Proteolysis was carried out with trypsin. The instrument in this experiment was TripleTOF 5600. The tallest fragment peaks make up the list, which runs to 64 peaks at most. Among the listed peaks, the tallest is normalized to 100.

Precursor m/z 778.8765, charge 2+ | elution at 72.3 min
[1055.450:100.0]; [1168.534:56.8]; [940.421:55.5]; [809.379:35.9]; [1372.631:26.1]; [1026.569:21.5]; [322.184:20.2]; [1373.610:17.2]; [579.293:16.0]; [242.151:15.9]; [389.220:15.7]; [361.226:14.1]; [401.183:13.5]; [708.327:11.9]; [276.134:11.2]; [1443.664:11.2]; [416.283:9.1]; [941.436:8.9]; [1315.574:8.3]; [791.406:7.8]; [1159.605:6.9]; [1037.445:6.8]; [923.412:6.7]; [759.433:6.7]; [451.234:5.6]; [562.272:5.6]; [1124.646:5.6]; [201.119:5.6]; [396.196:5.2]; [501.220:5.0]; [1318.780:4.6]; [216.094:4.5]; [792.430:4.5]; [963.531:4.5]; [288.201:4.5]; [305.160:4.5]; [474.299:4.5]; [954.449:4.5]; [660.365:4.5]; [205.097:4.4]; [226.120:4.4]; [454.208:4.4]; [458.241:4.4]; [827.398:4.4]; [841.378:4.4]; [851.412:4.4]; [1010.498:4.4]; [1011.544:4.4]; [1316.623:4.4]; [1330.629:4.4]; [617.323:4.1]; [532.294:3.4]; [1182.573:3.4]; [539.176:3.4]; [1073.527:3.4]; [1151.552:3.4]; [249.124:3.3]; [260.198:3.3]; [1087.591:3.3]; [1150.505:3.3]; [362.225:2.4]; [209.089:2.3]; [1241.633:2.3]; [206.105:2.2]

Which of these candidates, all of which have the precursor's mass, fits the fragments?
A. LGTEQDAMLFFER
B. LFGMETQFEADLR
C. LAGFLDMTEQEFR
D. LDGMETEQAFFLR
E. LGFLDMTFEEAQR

Pick C, LAGFLDMTEQEFR.

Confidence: 99%
Assigned peaks: 205.10 int. GF | 242.15 b(3) | 276.13 int. AGF | 305.16 y(2)-NH3 | 322.18 y(2) | 361.23 a(4) | 389.22 b(4) | 451.23 y(3) | 562.27 y(4)-NH3 | 579.29 y(4) | 617.32 b(6) | 708.33 y(5) | 809.38 y(6) | 940.42 y(7) | 1037.45 y(8)-H2O | 1055.45 y(8) | 1150.51 y(9)-H2O | 1168.53 y(9) | 1315.57 y(10) | 1372.63 y(11) | 1443.66 y(12)